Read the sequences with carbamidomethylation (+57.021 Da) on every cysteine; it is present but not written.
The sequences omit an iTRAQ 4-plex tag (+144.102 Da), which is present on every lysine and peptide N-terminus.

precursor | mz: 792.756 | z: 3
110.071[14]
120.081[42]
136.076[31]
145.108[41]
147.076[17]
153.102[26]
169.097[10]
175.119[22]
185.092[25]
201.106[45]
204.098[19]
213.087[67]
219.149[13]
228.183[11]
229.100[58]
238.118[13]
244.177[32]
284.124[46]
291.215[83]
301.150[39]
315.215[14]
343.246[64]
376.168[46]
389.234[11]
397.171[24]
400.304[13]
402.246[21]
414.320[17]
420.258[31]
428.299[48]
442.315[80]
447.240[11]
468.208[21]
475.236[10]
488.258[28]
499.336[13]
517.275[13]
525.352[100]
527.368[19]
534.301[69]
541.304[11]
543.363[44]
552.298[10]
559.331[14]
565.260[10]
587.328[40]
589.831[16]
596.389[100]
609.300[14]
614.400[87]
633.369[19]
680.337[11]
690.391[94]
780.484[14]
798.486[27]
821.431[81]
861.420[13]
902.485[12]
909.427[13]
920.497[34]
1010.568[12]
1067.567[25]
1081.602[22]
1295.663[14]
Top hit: VVVTAPSPDAPMFVMGVNEK
Est. probability: 99%
Other candidates: none close
Calculated mass: 2375.2473 Da
Protein's organism: Mus musculus
Order not shown by the fragments: P6-S7, P8-D9, P11-M12
Identified fragments: 120.081 is imm F, 145.108 is cleaved tag, 169.097 is int(AP), 185.092 is int(PS), 201.106 is int(PM-CO), 213.087 is int(PD), 229.100 is int(PM), 244.177 is b1, 284.124 is int(PDA), 291.215 is y1, 343.246 is b2, 376.168 is int(PMF), 397.171 is int(PSPD), 402.246 is y2-H2O, 414.320 is a3, 420.258 is y2, 442.315 is b3, 468.208 is int(PSPDA), 475.236 is int(PMFV), 517.275 is y3-NH3, 525.352 is b4-H2O, 534.301 is y3, 543.363 is b4, 565.260 is int(PSPDAP), 596.389 is b5-H2O, 614.400 is b5, 633.369 is y4, 690.391 is y5, 798.486 is b7, 821.431 is y6, 902.485 is y7-H2O, 920.497 is y7, 1010.568 is b9, 1067.567 is y8, 1081.602 is b10, 1295.663 is y10

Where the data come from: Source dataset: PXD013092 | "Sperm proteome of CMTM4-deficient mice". Origin (species): Mus musculus. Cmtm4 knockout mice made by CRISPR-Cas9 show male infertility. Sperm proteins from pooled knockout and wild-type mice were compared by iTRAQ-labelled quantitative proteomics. Experimental condition: material: sperm; itraq mix: Cmtm4 knockout and wild type. Enzymatic digestion was performed using trypsin. Spectra from Q Exactive.